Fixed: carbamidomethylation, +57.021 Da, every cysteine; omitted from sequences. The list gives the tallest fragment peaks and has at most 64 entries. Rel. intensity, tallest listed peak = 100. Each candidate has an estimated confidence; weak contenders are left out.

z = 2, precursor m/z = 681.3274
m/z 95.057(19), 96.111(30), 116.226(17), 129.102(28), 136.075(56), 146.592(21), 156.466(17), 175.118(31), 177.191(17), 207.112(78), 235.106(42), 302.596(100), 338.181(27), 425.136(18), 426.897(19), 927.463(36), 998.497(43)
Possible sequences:
1. AYEAYQQAVYR, 99%
Modifications: none
Calculated mass: 1360.6412 Da
Error: -0.7 ppm
Matched intensity: 52%
Backbone bonds with an ion: 5 of 10
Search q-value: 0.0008
Protein's organism: Aspergillus brasiliensis
Measured neutral mass: 1360.640 Da
Interpreted peaks: Y immonium 136.075, y(1) 175.118, a(2) 207.112, b(2) 235.106, y(2) 338.181, y(7) 927.463, y(8) 998.497

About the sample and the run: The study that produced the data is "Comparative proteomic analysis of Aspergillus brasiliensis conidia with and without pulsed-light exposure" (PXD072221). organism=Aspergillus brasiliensis CBS 101740. Experimental condition: strain: CBS 101740; material: conidia; treatment: untreated control; dose: 0 J/cm2. Proteins were cut into peptides with trypsin. Tandem mass spectra were obtained on Q Exactive HF.